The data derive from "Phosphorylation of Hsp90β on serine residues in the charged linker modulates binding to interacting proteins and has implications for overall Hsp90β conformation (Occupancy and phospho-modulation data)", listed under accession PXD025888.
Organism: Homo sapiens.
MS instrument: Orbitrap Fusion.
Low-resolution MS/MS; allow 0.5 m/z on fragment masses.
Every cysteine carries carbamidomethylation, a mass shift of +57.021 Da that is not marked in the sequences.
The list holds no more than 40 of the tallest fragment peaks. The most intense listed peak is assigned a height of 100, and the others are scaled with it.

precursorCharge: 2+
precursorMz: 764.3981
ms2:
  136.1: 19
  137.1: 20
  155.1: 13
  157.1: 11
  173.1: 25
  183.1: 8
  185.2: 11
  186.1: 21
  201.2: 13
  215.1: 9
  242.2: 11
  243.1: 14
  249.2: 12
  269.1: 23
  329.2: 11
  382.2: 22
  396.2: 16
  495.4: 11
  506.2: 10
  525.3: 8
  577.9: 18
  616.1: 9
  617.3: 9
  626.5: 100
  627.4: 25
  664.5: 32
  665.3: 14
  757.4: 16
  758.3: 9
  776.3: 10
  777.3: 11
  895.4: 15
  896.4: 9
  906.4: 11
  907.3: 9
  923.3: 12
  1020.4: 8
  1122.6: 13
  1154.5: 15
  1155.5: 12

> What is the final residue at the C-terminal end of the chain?
It is lysine (K).

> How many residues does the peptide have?
It contains 16 residues.

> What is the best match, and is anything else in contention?
NAGYGGLGLSIEGPSK[Label:13C(6)15N(2)] (confidence 99%)

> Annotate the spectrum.
y1 +K[Label:13C(6)15N(2)] 155.1, y2 +S 242.2, y4 +GP 396.2, y5 +E 525.3, y9 895.4, y12 +GGL 1122.6, b2 +NA 186.1, b3 +G 243.1, y1-H2O 137.1, a3 215.1, immonium Y 136.1, y9 isotope 896.4

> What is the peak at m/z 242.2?
Peak m/z 242.2 -> y2: the last 2 residues (SK), charge 1+.

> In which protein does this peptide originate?
Filamin-C (FLNC, Q14315), residues 2068 to 2083.

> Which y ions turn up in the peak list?
y1, y2, y4, y5, y9 and y12.